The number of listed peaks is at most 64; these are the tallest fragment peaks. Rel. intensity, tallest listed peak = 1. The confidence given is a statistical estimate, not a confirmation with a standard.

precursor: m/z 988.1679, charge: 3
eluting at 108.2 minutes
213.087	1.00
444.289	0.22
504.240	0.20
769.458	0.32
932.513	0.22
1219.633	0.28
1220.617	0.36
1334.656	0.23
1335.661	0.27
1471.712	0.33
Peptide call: IVPDYGVEFTGLTVHDTGEYPVEVGIR, possible
Interpreted peaks: PD internal (213.09), y13 (1471.71), y7 (769.46), y11 (1219.63), y12 isotope (1335.66), y12 (1334.66), y8 (932.51), y4 (444.29)

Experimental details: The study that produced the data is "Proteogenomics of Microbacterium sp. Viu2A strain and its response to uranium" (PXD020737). The sample is from Microbacterium sp. Sample conditions: strain: Viu2A. Proteins were proteolysed with trypsin. Instrument: Q Exactive HF.